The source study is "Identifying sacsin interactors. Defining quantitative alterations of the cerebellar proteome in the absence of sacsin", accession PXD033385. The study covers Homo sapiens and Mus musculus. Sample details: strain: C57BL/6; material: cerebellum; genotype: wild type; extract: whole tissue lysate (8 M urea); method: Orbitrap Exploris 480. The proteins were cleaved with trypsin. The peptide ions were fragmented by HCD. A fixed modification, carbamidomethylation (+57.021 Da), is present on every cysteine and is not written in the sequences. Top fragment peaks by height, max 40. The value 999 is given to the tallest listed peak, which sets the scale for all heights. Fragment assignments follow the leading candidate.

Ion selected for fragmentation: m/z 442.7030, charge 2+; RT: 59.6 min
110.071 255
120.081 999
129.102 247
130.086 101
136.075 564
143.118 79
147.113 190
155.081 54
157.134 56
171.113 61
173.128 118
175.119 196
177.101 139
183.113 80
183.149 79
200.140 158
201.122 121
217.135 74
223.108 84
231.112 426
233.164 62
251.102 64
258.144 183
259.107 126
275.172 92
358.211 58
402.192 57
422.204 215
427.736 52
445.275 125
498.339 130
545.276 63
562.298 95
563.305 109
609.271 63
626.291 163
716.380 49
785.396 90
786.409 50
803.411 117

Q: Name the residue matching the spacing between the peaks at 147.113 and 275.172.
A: The match is glutamine (Q): gap 128.059, residue mass 128.059.

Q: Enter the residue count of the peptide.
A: Length: 7 residues.

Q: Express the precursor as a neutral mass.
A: From (m/z − 1.00728) × 2 we get 883.391 Da.

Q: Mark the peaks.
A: [(147.113, "y1 +K"), (275.172, "y2 +Q"), (422.204, "y3 +M(ox)"), (626.291, "y5 +GF"), (259.107, "b2 +(pyro)-QF"), (129.102, "y1-H2O"), (130.086, "y1-NH3"), (258.144, "y2-NH3"), (358.211, "y3-CH4SO"), (562.298, "y5-CH4SO"), (609.271, "y5-NH3"), (231.112, "a2"), (120.081, "imm(F)")]

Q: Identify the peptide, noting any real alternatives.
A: (pyro)-QFGFM(ox)QK
Confidence: fairly high
Next best: none found

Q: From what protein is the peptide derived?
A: Inositol 1,4,5-trisphosphate-gated calcium channel ITPR1 (ITPR1, Q14643, Homo sapiens), residues 577 to 583 (other genes whose proteins hold it: 1).

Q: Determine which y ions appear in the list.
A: y1, y2, y3 and y5.